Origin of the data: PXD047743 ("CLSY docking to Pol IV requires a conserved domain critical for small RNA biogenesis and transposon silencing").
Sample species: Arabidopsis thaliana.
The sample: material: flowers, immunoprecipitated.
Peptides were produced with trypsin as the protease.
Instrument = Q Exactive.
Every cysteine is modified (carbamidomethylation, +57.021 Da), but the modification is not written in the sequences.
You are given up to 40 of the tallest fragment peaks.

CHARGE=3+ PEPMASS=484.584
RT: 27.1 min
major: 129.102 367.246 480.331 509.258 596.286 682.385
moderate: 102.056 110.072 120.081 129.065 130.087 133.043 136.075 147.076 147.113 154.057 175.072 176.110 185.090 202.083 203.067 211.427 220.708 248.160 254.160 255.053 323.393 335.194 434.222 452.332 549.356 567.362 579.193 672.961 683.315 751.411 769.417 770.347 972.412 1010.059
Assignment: RPLISDSSSSSSTK - high
Mods: none | Formula: C58H102N18O25 | Matched intensity: 74% | Bond coverage: 11 of 13 | Order not fixed by the main ion series: R1-P2
Fragment ions: 129.102 [y1-H2O], 130.087 [y1-NH3], 147.076 [SS-CO internal], 147.113 [y1], 175.072 [SS internal], 203.067 [SD internal], 248.160 [y2], 254.160 [b2], 335.194 [y3], 367.246 [b3], 452.332 [a4], 480.331 [b4], 509.258 [y5], 549.356 [b5-H2O], 567.362 [b5], 596.286 [y6], 682.385 [b6], 683.315 [y7], 751.411 [b7-H2O], 769.417 [b7], 770.347 [y8], 972.412 [y10]